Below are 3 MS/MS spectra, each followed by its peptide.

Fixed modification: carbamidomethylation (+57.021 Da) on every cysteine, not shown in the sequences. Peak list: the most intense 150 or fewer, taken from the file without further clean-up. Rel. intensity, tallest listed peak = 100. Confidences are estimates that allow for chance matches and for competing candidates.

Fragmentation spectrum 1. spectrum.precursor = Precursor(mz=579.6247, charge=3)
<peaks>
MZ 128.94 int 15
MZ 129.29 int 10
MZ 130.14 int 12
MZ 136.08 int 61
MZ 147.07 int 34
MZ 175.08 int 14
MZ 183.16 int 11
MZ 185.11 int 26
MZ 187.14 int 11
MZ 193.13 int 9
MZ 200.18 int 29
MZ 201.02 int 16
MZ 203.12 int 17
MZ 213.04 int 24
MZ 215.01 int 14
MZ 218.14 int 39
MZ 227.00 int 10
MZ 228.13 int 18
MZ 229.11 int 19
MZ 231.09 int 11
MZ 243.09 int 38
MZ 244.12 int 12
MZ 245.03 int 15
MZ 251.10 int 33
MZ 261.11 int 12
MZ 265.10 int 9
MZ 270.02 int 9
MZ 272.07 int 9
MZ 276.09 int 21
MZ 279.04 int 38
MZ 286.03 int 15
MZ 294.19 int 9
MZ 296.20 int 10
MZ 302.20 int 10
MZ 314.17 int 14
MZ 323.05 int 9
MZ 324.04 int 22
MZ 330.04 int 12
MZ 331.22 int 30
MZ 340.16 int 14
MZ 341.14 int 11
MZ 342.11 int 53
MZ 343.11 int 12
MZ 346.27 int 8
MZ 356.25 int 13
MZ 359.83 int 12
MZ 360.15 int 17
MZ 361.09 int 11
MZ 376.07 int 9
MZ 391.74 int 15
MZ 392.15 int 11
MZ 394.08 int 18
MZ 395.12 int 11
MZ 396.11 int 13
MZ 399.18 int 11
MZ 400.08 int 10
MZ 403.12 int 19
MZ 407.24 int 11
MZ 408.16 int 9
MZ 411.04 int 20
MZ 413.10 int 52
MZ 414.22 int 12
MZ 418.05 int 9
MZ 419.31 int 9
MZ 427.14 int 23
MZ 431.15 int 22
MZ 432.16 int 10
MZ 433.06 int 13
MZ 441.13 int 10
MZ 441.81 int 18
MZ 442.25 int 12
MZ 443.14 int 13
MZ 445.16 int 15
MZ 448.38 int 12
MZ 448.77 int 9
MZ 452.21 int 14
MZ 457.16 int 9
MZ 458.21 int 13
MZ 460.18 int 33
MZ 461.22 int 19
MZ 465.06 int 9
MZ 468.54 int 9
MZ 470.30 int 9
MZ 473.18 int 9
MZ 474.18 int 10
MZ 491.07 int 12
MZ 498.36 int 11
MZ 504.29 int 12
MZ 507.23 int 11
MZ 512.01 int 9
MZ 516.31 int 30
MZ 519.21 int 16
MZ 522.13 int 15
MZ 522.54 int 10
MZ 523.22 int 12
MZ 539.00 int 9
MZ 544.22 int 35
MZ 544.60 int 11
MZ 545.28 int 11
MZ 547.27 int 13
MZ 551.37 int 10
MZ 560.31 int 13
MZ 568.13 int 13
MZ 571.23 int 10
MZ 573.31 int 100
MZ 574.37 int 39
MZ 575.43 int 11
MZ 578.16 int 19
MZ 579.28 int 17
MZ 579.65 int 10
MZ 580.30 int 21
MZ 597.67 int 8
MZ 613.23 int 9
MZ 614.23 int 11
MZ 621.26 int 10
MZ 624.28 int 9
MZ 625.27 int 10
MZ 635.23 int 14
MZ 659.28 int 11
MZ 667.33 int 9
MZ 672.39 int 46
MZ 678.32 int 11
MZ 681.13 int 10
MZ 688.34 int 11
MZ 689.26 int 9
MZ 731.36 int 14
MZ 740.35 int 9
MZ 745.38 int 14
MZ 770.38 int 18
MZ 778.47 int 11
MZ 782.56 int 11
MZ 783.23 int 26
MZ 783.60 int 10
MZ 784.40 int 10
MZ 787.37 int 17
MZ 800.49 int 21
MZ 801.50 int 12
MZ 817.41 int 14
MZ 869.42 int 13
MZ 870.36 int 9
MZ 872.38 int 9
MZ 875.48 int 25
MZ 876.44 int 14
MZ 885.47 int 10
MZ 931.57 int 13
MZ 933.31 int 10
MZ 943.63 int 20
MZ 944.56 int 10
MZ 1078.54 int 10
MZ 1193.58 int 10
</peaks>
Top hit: ETEAIDYDQVLELAK 99%
Modifications: none; Precursor neutral mass: 1735.852 Da
Fragment annotation:
y1	147.07
y2	218.14
y3	331.22
y4	460.18
y5	573.31
y6	672.39
y7	800.49
y8^2	458.21
y9	1078.54
y10	1193.58
b2	231.09
b3	360.15
b4	431.15
b5	544.22
b6	659.28
y3-NH3	314.17
y4-H2O	442.25
b2-H2O	213.04
b3-H2O	342.11
b4-H2O	413.10
Imm-Y	136.08
b4-H2O+i	414.22
y5+i	574.37
y7+i	801.50

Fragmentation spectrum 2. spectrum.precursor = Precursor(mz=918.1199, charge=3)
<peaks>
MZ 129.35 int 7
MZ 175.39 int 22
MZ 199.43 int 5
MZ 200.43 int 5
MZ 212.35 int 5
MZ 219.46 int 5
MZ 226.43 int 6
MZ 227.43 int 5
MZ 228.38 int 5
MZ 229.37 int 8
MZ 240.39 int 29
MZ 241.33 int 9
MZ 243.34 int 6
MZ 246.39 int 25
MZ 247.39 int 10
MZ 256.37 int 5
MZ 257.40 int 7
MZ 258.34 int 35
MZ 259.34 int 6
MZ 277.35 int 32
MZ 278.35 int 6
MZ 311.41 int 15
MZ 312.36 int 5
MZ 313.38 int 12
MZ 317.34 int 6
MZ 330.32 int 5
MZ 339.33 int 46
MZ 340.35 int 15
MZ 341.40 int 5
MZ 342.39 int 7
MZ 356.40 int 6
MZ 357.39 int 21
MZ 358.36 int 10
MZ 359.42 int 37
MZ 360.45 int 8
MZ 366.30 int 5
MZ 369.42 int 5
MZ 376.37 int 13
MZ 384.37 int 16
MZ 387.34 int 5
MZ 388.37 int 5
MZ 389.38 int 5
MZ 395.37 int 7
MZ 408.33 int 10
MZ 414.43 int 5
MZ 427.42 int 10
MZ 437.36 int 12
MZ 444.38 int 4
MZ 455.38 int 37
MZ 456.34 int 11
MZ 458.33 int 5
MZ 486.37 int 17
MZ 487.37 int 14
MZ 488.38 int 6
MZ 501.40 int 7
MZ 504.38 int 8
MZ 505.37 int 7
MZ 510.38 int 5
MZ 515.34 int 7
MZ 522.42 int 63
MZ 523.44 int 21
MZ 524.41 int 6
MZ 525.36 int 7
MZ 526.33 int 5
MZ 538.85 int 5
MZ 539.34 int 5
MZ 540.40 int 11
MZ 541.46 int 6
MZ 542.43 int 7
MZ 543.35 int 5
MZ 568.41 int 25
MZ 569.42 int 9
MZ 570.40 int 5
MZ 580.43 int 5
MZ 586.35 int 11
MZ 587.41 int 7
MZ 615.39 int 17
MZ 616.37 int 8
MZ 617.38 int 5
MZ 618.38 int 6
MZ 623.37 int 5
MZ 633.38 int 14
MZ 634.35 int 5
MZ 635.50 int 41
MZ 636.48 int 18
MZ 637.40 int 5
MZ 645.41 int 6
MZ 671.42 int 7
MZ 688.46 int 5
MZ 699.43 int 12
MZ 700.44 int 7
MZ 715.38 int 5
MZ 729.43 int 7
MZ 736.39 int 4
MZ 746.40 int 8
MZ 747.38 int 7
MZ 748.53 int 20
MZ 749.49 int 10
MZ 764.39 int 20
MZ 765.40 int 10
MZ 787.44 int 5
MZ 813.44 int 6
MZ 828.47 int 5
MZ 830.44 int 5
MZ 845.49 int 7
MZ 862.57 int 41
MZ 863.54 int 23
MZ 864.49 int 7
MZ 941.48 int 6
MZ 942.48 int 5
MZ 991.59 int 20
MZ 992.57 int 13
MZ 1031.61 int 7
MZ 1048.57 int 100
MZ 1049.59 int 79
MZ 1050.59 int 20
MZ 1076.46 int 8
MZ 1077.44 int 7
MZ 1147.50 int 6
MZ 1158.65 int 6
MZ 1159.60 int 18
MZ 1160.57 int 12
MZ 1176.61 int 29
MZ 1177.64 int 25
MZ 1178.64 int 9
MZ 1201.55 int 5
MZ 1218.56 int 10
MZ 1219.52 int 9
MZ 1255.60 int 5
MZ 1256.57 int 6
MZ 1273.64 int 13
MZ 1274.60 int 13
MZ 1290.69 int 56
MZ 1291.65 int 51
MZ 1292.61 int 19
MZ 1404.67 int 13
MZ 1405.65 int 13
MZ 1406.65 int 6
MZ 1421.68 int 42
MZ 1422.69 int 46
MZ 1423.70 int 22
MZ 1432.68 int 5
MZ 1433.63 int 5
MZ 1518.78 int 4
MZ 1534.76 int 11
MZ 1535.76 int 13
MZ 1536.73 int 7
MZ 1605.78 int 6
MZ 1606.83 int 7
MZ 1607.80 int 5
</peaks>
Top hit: EQVFEMPTGGAAIMNQGENLLYLAR 99%
Modifications: none; Precursor neutral mass: 2751.338 Da
Fragment annotation:
y1	175.39
y2	246.39
y3	359.42
y4	522.42
y5	635.50
y6	748.53
y7	862.57
y8	991.59
y9	1048.57
y10	1176.61
y11	1290.69
y12	1421.68
y13	1534.76
b2	258.34
b3	357.39
b5	633.38
b6	764.39
b10	1076.46
b11	1147.50
b12	1218.56
b3-H2O	339.33
b4-H2O	486.37
b5-H2O	615.39
b6-H2O	746.40
y3+i	360.45
y4+i	523.44
b5+i	634.35
y5+i	636.48
y6+i	749.49
b6+i	765.40
y7+i	863.54
y8+i	992.57
y9+i	1049.59
b10+i	1077.44
y10+i	1177.64
b12+i	1219.52
y11+i	1291.65
y12+i	1422.69
y13+i	1535.76

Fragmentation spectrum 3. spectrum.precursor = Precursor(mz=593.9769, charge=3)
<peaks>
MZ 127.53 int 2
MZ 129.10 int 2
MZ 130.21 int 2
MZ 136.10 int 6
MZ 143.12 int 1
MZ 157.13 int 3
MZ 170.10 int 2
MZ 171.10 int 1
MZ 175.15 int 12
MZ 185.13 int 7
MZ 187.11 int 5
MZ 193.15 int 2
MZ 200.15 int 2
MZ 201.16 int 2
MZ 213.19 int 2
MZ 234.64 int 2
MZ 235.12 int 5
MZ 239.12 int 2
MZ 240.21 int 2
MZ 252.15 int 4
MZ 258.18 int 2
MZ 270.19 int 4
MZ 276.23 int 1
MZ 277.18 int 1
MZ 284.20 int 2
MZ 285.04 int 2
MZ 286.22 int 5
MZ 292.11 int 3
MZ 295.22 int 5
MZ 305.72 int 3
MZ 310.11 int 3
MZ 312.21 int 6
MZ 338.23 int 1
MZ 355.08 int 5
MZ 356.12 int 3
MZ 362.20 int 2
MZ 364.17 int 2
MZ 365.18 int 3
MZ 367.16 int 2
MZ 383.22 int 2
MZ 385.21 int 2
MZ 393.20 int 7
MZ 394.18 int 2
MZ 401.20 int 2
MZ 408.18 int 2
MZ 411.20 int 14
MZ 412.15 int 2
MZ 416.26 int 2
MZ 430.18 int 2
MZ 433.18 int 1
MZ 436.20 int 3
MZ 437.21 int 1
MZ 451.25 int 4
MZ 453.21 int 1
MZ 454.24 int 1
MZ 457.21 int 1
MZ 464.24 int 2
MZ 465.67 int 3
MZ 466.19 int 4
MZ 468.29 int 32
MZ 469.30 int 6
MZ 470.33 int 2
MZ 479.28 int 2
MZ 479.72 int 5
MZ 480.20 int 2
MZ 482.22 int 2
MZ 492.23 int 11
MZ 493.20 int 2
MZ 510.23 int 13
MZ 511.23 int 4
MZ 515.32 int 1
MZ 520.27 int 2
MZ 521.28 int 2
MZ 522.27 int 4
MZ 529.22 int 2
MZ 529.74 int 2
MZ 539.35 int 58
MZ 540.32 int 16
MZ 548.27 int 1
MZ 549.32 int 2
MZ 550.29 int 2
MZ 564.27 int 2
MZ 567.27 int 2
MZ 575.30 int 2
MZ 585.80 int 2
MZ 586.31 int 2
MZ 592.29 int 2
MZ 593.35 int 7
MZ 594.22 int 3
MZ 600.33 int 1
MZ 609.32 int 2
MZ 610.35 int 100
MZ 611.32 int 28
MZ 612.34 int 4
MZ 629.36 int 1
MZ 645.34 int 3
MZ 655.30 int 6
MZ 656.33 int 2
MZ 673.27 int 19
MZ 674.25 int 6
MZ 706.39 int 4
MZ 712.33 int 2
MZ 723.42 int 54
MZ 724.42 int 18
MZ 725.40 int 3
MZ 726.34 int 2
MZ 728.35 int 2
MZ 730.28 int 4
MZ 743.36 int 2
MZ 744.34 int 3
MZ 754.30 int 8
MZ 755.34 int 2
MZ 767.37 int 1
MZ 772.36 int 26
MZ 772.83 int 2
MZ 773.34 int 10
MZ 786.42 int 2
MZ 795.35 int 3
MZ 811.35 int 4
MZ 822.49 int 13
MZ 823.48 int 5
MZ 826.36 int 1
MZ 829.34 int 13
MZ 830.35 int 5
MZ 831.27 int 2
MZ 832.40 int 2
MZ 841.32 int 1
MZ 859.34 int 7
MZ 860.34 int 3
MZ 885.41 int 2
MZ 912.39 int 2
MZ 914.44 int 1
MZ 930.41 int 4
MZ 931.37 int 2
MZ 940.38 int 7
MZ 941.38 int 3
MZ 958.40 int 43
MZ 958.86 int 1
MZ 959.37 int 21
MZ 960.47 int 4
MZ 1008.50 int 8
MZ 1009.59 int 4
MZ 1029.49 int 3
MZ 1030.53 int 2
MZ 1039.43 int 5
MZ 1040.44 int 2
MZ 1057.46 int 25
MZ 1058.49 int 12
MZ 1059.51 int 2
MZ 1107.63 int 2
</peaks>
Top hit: GDHTVYVGEVIAAGVHR 99%
Modifications: none; Precursor neutral mass: 1778.909 Da
Fragment annotation:
y1	175.15
y2	312.21
y4	468.29
y5	539.35
y6	610.35
y7	723.42
y8	822.49
y10	1008.50
b3	310.11
b5	510.23
b6	673.27
b7	772.36
b8	829.34
b9	958.40
b9^2	479.72
b10	1057.46
b10^2	529.22
y5-NH3	522.27
y7-NH3	706.39
b3-H2O	292.11
b5-H2O	492.23
b6-H2O	655.30
b7-H2O	754.30
y3 or b4	411.20
Imm-Y	136.10
y4+i	469.30
b5-H2O+i	493.20
b5+i	511.23
y5+i	540.32
y6+i	611.32
b6-H2O+i	656.33
b6+i	674.25
y7+i	724.42
b7-H2O+i	755.34
y8+i	823.48
b8+i	830.35
y10+i	1009.59
b10+i	1058.49

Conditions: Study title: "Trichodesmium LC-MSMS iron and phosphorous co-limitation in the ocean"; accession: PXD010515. The sample derives from Trichodesmium erythraeum IMS101. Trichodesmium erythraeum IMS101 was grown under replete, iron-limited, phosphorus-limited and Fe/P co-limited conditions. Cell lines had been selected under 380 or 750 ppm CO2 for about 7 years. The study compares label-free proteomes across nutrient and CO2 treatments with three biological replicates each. Sample details: strain: IMS101. The proteins were cleaved with trypsin. Acquired on Orbitrap Fusion. Expect fragment mass errors of up to 0.5 m/z.